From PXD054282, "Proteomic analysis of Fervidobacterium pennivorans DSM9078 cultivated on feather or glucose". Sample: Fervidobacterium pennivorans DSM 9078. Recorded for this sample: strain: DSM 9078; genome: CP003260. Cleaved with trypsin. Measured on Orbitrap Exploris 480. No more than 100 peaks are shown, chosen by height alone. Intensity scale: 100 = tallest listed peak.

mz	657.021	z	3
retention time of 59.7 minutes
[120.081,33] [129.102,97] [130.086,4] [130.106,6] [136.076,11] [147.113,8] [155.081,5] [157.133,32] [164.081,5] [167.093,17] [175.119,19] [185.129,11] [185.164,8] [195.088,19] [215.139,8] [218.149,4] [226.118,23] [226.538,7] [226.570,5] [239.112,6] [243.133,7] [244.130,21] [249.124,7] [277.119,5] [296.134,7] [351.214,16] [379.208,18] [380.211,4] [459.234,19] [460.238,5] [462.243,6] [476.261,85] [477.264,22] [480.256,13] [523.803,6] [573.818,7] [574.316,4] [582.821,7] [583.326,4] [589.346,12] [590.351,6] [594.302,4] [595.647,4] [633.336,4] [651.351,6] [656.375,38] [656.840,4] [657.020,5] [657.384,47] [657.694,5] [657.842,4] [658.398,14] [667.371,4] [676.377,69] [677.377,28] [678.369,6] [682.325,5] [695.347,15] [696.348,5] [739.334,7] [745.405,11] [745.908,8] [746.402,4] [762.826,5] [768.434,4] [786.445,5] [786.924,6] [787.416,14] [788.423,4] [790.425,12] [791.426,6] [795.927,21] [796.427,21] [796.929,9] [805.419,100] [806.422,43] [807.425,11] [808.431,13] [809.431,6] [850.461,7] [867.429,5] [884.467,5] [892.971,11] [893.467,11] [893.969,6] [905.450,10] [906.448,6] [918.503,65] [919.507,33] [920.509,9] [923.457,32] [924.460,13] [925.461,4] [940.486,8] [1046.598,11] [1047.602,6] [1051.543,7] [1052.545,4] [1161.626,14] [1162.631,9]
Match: ALGHTGGTIDKLESIPGFR (almost certain)
PTMs: none; Intensity explained: 75%; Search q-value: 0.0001; Organism: Fervidobacterium pennivorans
Peaks accounted for: immonium F (120.081), int(PG) (155.081), a2+ (157.133), int(GH-CO) (167.093), y1+ (175.119), b2+ (185.129), int(GH) (195.088), int(TI) (215.139), int(HT) (239.112), int(LE) (243.133), int(DK) (244.130), int(GHT) (296.134), a4+ (351.214), b4+ (379.208), b4+ isotope (380.211), y4-NH3+ (459.234), y4-NH3+ isotope (460.238), b5-H2O+ (462.243), y4+ (476.261), y4+ isotope (477.264), b5+ (480.256), y9++ (523.803), b12-H2O++ (573.818), b12-H2O++ isotope (574.316), b12++ (582.821), b12++ isotope (583.326), y5+ (589.346), y5+ isotope (590.351), b7+ (594.302), y17+++ (595.647), parent-NH3+++ (651.351), parent+++ (657.020), y6+ (676.377), y6+ isotope (677.377), b8+ (695.347), b8+ isotope (696.348), y14++ (745.405), y14++ isotope (745.908), b16-H2O++ (786.924), y7-H2O+ (787.416), y7-H2O+ isotope (788.423), b9-H2O+ (790.425), b9-H2O+ isotope (791.426), b16++ (795.927), b16++ isotope (796.427), b16++ 2nd isotope (796.929), y7+ (805.419), y7+ isotope (806.422), y7+ 2nd isotope (807.425), b9+ (808.431), b9+ isotope (809.431), y17++ (892.971), y17++ isotope (893.467), y17++ 2nd isotope (893.969), b10-H2O+ (905.450), b10-H2O+ isotope (906.448), y8+ (918.503), y8+ isotope (919.507), y8+ 2nd isotope (920.509), b10+ (923.457), b10+ isotope (924.460), b10+ 2nd isotope (925.461), y9+ (1046.598), y9+ isotope (1047.602), b11+ (1051.543), b11+ isotope (1052.545), y10+ (1161.626), y10+ isotope (1162.631)